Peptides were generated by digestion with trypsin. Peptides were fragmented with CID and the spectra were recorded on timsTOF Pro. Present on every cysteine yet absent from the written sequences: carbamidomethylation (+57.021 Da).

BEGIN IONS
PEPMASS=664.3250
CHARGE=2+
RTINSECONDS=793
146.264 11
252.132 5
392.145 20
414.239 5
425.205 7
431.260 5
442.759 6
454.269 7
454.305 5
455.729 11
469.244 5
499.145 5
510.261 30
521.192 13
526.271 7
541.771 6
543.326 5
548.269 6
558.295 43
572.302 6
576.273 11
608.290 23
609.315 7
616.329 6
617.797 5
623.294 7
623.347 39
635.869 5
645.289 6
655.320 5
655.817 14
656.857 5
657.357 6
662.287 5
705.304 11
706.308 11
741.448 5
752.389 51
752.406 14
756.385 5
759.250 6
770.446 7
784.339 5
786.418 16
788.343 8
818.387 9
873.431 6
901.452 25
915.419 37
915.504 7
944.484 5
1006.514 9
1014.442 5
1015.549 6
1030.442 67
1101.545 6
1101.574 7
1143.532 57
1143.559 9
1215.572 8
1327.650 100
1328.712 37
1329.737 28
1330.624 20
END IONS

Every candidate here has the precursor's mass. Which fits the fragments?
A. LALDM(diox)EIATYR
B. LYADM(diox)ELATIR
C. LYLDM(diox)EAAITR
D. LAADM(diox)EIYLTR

A = LALDM(diox)EIATYR. b and y ions matched in the spectrum: 9 for A, 0 for B, 0 for C and 1 for D.

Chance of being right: 0.90
Explained peaks:
  510.261 y4
  623.347 y5
  752.389 y6
  915.419 y7
  1030.442 y8
  1143.532 y9
  576.273 b5
  705.304 b6
  818.387 b7
  548.269 a5
  655.320 parent-H2O 2+
  655.817 parent-NH3 2+
  1327.650 parent
  392.145 int. LDM(diox)
  521.192 int. LDM(diox)E